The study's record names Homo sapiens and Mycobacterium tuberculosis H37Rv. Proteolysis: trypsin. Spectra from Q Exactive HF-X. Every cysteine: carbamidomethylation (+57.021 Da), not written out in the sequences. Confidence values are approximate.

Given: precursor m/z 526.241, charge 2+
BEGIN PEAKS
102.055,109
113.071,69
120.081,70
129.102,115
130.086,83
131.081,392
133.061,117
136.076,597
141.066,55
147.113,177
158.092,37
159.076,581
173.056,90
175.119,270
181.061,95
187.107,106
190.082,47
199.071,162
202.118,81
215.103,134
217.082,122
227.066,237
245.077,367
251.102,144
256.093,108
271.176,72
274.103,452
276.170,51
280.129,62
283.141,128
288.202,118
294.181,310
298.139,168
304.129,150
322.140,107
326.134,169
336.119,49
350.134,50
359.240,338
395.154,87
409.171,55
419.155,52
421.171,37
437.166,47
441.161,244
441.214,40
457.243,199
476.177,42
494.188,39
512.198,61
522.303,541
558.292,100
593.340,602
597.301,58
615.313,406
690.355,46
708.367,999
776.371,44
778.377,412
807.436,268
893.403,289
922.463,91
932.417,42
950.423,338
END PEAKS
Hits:
1. TGDYGTYFK (prob. 99%)
Chemical formula: C49H66N10O16; Calculated mass: 1050.4658 Da; Intensity explained: 47%; Bond coverage: 8 of 8; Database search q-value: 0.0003; Protein: Long-chain-fatty-acid--AMP ligase FadD32 (fadD32, O53580); Location: 474-482; Protein's organism: Mycobacterium tuberculosis; Order not shown by the fragments: none
Fragment assignments: {"120.081": "imm. F", "129.102": "y1-18", "130.086": "y1-17", "131.081": "a2", "136.076": "imm. Y", "141.066": "b2-18", "147.113": "y1", "159.076": "b2", "173.056": "internal-GD", "256.093": "b3-18", "274.103": "b3", "276.170": "y2-18", "294.181": "y2", "304.129": "internal-YGT-18", "322.140": "internal-YGT", "336.119": "internal-GDY", "409.171": "a4", "419.155": "b4-18", "437.166": "b4", "457.243": "y3", "476.177": "b5-18", "494.188": "b5", "558.292": "y4", "597.301": "y5-18", "615.313": "y5", "778.377": "y6", "893.403": "y7", "932.417": "y8-18", "950.423": "y8"}
Probably co-isolated: EDVDAYALR (2+, m/z 526.26): y1 175.119, b2 245.077, y2 288.202, y3 359.240, y4 522.303, y5 593.340, y6 708.367, y7 807.436, y8 922.463